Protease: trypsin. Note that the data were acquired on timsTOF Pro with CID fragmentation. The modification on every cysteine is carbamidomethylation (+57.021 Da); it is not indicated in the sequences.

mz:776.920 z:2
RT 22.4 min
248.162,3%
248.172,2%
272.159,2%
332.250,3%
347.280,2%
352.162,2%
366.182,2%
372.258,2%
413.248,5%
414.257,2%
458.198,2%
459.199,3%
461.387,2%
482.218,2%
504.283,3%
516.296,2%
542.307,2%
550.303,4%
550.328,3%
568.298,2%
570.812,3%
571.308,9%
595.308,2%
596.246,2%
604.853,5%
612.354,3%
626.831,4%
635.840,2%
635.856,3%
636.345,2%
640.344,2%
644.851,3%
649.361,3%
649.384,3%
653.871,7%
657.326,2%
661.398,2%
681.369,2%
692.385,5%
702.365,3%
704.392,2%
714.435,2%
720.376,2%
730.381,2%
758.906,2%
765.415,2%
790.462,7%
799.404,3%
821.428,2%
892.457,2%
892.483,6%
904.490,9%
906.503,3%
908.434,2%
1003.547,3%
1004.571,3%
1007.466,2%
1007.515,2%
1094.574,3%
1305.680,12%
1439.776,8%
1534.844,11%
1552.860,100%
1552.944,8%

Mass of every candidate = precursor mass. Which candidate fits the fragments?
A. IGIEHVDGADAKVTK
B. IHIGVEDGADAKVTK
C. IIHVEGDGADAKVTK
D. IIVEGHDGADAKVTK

Option A, IGIEHVDGADAKVTK. Ion types: b and y; matched: 13 for A, 11 for B, 11 for C and 10 for D.

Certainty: 99%
Fragment annotation: 248.16 y2+, 413.25 b4+, 550.30 b5+, 570.81 y11++, 595.31 b12-NH3++, 649.36 b6+, 661.40 y6+, 720.38 y14++, 821.43 b8+, 892.46 b9+, 904.49 y9+, 1003.55 y10+, 1007.47 b10+, 1305.68 b13+, 1439.78 y14+